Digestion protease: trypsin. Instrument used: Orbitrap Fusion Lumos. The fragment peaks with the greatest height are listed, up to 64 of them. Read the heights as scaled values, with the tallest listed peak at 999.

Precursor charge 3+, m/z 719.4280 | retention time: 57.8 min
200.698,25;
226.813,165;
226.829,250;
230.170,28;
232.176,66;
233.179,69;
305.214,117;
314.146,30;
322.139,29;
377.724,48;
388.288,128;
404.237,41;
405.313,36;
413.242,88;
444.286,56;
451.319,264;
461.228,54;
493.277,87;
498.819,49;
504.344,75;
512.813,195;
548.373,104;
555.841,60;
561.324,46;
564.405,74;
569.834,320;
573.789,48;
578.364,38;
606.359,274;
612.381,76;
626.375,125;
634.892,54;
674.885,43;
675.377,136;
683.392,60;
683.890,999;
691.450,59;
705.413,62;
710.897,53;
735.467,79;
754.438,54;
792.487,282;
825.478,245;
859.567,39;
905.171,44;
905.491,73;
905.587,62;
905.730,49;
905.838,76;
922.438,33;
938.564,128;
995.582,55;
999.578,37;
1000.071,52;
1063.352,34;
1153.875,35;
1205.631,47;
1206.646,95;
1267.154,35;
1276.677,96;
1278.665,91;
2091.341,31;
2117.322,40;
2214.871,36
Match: K[+304.2071]ASYAIGQQIGGNLK[+304.2071]
Confidence in the match: good
Alternatives: [+304.2071]-KASYAIGQQIGGNLK[+304.2071] [speculative]
Mods: a TMTpro tag on K1 and a TMTpro tag on K15
Molecular formula: C84[13C]14H164N22[15N]4O27
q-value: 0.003
Protein: Peptidyl-prolyl cis-trans isomerase (fkpA, Q6MK44)
Organism: Bdellovibrio bacteriovorus
Ions assigned, assuming the first: 305.214 whole tag, 314.146 internal GQQ, 322.139 internal ASY, 377.724 b4++, 404.237 b5-H2O++, 405.313 a1, 413.242 b5++, 451.319 y1, 504.344 b2, 564.405 y2, 735.467 y4, 754.438 b4, 792.487 y5, 825.478 b5, 938.564 b6, 995.582 b7